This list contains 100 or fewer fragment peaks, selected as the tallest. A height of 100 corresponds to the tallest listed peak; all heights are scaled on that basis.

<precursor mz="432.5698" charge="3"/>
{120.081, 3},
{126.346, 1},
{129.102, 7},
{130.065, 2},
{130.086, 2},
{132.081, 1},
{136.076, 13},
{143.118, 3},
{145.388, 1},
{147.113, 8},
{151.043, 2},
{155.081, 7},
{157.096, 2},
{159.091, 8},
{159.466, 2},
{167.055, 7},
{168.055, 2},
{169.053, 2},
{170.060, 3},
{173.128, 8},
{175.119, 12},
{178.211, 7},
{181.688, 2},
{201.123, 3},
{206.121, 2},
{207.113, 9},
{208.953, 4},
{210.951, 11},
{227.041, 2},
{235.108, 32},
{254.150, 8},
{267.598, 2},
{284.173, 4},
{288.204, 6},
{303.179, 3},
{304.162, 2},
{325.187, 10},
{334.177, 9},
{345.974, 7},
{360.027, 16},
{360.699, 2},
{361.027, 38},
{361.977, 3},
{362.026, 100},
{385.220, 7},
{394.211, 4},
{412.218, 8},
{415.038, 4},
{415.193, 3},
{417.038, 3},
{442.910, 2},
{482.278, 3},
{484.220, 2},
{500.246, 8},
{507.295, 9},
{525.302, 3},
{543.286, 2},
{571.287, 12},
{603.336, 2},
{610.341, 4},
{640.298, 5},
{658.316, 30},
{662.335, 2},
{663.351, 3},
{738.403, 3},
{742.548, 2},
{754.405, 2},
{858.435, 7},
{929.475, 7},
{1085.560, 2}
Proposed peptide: LPGVASISADTHK
Posterior probability: 99%
Also possible: n/a
Modified residues: none
Elemental formula: C56H94N16O19
Theoretical neutral mass: 1294.6881 Da
Error: -0.4 ppm
Cleavages seen: 10 of 12
From protein: sphinganine-1-phosphate aldolase (LOC113500470, A0A7E5W8S1)
Position in protein: 323-335
Species: Trichoplusia ni
Order not fixed by the main ion series: L1-P2, G3-V4
Fragment ions:
129.102: y1-H2O
130.086: y1-NH3
147.113: y1
254.150: internal-PGV
284.173: y2
325.187: internal-PGVA
385.220: y3
412.218: internal-PGVAS
500.246: y4
507.295: b6-H2O
525.302: b6
543.286: y11²⁺
571.287: y5
640.298: y6-H2O
658.316: y6
858.435: y8
929.475: y9
1085.560: y11

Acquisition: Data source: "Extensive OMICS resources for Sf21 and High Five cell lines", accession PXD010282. The study's record names Spodoptera frugiperda and Trichoplusia ni. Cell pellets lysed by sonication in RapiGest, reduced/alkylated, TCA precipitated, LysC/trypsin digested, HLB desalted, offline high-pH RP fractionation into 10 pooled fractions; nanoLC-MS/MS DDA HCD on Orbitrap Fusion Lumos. Recorded for this sample: strain: High Five; material: cells; extract: tryptic peptides, high pH reversed-phase prefractionated; method: MaxQuant Andromeda peak list, HCD FTMS. enzyme=trypsin. Fragments with a clear isotope pattern were recalculated as singly charged ions.